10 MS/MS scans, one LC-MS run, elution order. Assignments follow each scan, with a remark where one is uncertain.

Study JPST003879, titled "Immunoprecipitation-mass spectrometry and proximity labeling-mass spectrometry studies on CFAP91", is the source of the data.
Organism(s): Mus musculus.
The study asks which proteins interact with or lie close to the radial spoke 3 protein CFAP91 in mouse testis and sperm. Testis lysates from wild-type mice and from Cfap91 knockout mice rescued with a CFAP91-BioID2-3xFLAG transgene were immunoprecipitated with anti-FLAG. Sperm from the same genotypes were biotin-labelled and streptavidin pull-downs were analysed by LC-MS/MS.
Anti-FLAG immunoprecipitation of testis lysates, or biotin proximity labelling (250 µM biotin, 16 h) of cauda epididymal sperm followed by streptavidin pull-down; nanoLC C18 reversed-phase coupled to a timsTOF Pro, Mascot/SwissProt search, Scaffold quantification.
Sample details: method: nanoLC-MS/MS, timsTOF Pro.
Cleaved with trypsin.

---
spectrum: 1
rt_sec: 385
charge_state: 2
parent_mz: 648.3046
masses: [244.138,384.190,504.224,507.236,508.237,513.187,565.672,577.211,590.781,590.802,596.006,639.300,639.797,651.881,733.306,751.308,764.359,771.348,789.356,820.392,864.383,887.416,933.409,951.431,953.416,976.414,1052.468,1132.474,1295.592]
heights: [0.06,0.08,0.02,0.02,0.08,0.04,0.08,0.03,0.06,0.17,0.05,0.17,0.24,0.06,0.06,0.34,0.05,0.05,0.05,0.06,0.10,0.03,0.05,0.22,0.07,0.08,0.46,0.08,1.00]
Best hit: DKTSIS[Formyl]ESGSEK
Confidence: 90%
Mass error: +4.5 ppm
Share of listed intensity explained: 75%
Stretches of unproven order: S6-E7, S8-G9, S10-K12
Explained peaks: 507.236 y5, 751.308 y7, 864.383 y8, 951.431 y9, 1052.468 y10, 590.781 y11^2, 789.356 b7, 933.409 b9, 733.306 y7-18, 771.348 b7-18, 1132.474 b11-17, 639.300 precursor-18^2, 639.797 precursor-17^2, 1295.592 precursor

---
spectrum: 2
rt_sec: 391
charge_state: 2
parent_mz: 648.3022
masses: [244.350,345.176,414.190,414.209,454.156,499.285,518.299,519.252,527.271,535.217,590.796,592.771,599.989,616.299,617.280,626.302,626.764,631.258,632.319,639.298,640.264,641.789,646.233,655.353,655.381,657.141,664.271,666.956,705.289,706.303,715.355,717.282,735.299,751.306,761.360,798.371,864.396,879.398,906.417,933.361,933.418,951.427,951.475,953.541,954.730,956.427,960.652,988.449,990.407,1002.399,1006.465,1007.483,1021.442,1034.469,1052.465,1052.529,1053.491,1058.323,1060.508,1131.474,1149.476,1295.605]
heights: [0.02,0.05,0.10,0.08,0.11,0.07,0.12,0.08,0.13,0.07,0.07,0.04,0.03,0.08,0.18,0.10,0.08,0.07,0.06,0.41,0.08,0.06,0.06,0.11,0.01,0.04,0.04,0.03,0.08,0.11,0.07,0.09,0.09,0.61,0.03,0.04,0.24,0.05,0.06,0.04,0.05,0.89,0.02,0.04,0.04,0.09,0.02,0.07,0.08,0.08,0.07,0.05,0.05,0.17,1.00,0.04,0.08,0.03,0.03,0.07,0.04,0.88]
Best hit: DKTSISES[Formyl]GSEK
Confidence: 50%
Alternative assignments: DKTSISESGS[Formyl]EK (prob. 35%)
Same sequence; the site is what is uncertain.
Explained peaks for the first candidate: 664.271 y6, 751.306 y7, 864.396 y8, 951.427 y9, 1052.465 y10, 590.796 y11^2, 345.176 b3, 632.319 b6, 761.360 b7, 933.418 b9, 1149.476 b11, 1034.469 y10-18, 414.190 b4-18, 527.271 b5-18, 1131.474 b11-18, 639.298 precursor-18^2

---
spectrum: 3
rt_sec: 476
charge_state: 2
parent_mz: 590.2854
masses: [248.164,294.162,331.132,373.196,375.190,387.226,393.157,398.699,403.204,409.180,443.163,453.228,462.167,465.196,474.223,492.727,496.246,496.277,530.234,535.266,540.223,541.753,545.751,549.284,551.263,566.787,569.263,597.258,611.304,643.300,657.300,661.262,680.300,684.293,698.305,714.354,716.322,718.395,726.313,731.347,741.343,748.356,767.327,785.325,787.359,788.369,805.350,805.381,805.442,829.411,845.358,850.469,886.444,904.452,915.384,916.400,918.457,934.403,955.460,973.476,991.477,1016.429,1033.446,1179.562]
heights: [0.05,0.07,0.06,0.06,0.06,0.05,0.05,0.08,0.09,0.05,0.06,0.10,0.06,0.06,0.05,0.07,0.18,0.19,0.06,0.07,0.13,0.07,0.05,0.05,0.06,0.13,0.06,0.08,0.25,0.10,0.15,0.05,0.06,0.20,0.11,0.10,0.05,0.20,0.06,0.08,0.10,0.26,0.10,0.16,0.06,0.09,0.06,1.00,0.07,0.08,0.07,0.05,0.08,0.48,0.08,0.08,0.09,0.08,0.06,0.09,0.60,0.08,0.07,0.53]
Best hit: STSVGHDTFTK
Confidence: 75%
Explained peaks: 248.164 y2, 496.277 y4, 611.304 y5, 748.356 y6, 805.381 y7, 904.452 y8, 991.477 y9, 496.246 y9^2, 375.190 b4, 569.263 b6, 684.293 b7, 1033.446 b10, 731.347 y6-17, 787.359 y7-18, 788.369 y7-17, 886.444 y8-18, 973.476 y9-18, 551.263 b6-18, 767.327 b8-18, 1179.562 precursor, 409.180 internal VGHD, 465.196 internal DTFT

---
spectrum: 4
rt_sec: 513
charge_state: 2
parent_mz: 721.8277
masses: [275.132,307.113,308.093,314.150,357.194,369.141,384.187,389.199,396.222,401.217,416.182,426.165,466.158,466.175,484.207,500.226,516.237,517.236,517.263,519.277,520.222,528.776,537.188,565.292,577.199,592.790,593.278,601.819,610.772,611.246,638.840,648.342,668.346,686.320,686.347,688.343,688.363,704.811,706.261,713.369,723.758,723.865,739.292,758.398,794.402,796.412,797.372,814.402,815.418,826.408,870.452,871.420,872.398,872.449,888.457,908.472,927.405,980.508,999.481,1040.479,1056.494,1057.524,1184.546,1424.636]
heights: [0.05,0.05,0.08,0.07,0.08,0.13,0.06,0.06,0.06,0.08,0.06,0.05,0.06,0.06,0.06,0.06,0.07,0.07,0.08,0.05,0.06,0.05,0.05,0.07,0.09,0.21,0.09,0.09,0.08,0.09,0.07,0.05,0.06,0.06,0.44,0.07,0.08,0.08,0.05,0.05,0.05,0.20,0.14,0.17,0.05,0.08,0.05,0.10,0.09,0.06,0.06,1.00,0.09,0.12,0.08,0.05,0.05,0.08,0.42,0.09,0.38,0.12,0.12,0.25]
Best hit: EEQGQGQGLS[Formyl]PER
Confidence: 90%
Mass error: -1.7 ppm
Share of listed intensity explained: 48%
Stretches of unproven order: G8-L9, P11-R13
Explained peaks: 401.217 y3, 516.237 y4, 686.347 y6, 814.402 y7, 871.420 y8, 999.481 y9, 1056.494 y10, 1184.546 y11, 592.790 y11^2, 927.405 b9, 384.187 y3-17, 668.346 y6-18, 797.372 y7-17, 369.141 b3-18, 426.165 b4-18, 611.246 b6-18, 739.292 b7-18

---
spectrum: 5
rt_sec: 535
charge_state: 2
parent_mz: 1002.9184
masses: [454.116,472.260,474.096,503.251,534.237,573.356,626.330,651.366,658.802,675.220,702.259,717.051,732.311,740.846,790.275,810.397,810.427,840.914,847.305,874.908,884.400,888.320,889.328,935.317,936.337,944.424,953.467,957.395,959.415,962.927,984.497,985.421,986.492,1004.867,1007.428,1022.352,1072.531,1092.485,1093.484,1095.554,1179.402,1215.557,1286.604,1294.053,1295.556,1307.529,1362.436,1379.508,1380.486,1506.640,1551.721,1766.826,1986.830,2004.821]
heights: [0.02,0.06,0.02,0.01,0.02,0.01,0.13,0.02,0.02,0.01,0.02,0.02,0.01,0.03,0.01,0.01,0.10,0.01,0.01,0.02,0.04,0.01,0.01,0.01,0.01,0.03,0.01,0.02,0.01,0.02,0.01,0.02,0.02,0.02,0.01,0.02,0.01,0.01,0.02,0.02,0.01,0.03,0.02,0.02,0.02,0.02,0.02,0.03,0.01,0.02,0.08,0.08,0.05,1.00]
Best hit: SC[Trioxidation]SQAGHAGSSSSPSPGPPMK
Confidence: 90%
Mass error: -4.5 ppm
Share of listed intensity explained: 27%
Stretches of unproven order: S3-Q4, G6-H7, P14-S15, P16-G17, P18-K21
Explained peaks: 472.260 y4, 626.330 y6, 810.427 y8, 984.497 y10, 1215.557 y13, 1286.604 y14, 740.846 y16^2, 1551.721 y17, 1766.826 y19, 959.415 y20^2, 454.116 b4, 790.275 b8, 847.305 b9, 1379.508 b15, 874.908 y19-18^2

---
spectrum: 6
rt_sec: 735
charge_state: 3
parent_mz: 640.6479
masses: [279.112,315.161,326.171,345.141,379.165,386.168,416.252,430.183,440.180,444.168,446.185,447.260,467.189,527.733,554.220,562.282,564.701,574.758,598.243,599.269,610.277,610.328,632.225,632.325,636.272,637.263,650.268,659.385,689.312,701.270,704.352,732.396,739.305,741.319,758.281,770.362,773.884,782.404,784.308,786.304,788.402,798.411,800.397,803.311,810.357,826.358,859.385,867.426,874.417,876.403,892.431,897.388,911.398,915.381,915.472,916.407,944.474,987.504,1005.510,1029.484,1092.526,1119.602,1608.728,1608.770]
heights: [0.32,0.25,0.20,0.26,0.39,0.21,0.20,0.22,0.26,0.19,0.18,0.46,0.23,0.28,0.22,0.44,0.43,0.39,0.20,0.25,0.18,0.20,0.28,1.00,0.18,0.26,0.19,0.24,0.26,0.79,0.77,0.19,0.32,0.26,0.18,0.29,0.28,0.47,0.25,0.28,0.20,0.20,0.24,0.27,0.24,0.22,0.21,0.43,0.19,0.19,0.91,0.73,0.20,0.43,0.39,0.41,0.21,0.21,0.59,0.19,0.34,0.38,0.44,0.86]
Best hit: DAT[Dehydrated]SSQETLLSTAADKDGK
Confidence: 45%
Alternative assignments: DATS[Dehydrated]SQETLLSTAADKDGK (prob. 35%)
Same sequence; the site is what is uncertain.
Explained peaks for the first candidate: 447.260 y4, 562.282 y5, 704.352 y7, 892.431 y9, 1005.510 y10, 610.328 y12^2, 782.404 y15^2, 867.426 y17^2, 444.168 b5, 701.270 b7, 874.417 y9-18, 987.504 y10-18, 773.884 y15-17^2, 554.220 b6-18, 784.308 b8-18, 897.388 b9-18, 345.141 internal SQE, 386.168 internal T[Dehydrated]SSQ, 446.185 internal SQET

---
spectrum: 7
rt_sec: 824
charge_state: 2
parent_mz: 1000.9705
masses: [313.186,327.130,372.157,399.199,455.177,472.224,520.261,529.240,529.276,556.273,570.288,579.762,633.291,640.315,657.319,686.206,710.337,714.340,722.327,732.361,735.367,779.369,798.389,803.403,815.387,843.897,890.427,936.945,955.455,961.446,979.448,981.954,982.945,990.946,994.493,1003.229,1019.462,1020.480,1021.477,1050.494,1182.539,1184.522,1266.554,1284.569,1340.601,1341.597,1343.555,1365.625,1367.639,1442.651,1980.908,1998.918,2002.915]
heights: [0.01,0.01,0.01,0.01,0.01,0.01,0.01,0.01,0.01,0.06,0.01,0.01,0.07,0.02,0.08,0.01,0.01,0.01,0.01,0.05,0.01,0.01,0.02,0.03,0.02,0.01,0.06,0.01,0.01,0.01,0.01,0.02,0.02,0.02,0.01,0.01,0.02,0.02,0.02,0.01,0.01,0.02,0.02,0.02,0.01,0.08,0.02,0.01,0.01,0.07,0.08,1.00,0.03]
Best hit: AQLDQTGHYLFC[Carbamidomethyl]VC[Carbamidomethyl]GTK at M+3
Confidence: 70%
Explained peaks: 1341.597 y11, 1442.651 y12, 313.186 b3, 556.273 b5, 657.319 b6, 714.340 b7, 990.946 precursor-17^2

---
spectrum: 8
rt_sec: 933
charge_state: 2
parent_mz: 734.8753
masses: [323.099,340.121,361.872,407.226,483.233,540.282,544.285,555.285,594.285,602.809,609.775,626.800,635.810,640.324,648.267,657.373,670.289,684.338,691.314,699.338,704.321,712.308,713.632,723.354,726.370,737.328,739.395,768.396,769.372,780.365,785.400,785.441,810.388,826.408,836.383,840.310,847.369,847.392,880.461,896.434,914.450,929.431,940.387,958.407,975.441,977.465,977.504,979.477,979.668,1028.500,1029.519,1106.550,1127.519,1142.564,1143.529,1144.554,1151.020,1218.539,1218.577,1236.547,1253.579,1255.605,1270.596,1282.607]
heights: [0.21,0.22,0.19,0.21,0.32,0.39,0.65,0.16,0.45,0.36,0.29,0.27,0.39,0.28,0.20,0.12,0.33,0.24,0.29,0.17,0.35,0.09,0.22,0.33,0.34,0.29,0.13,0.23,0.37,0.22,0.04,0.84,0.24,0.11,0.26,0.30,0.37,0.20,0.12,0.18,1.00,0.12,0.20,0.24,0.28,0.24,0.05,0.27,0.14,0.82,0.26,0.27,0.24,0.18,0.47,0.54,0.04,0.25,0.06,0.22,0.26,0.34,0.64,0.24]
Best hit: VVQNNEQLHQLF
Confidence: 99%
Mass error: -7.5 ppm
Share of listed intensity explained: 29%
Stretches of unproven order: Q10-F12
Explained peaks: 407.226 y3, 544.285 y4, 657.373 y5, 785.441 y6, 1028.500 y8, 1142.564 y9, 1270.596 y10, 635.810 y10^2, 555.285 b5, 684.338 b6, 768.396 y6-17, 1253.579 y10-17, 626.800 y10-18^2, 726.370 precursor-17^2

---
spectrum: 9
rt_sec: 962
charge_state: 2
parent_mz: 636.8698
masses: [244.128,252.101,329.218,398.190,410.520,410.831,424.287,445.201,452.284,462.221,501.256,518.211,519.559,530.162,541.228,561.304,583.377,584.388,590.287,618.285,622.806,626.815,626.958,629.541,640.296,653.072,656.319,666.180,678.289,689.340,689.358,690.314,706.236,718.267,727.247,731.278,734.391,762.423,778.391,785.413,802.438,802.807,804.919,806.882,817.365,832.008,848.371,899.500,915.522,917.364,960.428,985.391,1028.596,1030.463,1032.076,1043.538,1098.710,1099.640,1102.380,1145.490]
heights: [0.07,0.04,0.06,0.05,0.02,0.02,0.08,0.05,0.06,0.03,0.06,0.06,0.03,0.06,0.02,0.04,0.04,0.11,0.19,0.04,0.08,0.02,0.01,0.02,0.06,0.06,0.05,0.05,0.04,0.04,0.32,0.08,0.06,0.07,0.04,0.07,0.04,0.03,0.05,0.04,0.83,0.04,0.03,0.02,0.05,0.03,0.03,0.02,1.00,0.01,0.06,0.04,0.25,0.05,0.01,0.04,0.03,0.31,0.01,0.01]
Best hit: TAALILVQSAER at M+1
Confidence: 99%
Share of listed intensity explained: 60%
Stretches of unproven order: T1-A2, Q8-R12
Explained peaks: 590.287 y5, 689.358 y6, 802.438 y7, 915.522 y8, 1028.596 y9, 1099.640 y10, 244.128 b3, 583.377 b6, 445.201 y4-17, 785.413 y7-17, 452.284 b5-18

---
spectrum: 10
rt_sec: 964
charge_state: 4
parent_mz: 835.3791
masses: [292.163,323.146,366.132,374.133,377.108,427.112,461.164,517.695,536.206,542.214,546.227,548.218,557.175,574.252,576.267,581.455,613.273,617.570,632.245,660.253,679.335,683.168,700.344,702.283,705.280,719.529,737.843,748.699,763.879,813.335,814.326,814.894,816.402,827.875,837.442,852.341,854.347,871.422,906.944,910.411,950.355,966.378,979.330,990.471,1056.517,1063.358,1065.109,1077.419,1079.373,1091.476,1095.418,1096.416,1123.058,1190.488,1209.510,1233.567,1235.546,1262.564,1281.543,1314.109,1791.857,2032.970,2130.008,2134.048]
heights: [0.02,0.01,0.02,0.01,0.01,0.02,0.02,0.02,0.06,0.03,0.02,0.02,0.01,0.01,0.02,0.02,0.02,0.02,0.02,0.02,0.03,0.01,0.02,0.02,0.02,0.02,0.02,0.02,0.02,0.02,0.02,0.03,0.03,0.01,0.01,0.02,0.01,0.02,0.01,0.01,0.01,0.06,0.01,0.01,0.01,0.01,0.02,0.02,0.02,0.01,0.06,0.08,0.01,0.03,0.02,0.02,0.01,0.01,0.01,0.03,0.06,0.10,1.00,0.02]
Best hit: SGNSDVYENEIPGGQYTNLHFQAHSMGLGSK at M+1
Confidence: 80%
Alternative assignments: SGNSDVYENEIPGGQYTN[Deamidated]LHFQAHSMGLGSK (prob. 5%)
Explained peaks for the first candidate: 679.335 y7, 816.402 y8, 763.879 y14^2, 2032.970 y19, 2130.008 y20, 461.164 b5, 852.341 b8, 966.378 b9, 1095.418 b10, 1056.517 y20-18^2, 542.214 b6-18, 705.280 b7-18, 1077.419 b10-18, 1190.488 b11-18, 374.133 internal GNSD, 1096.416 b10 iso1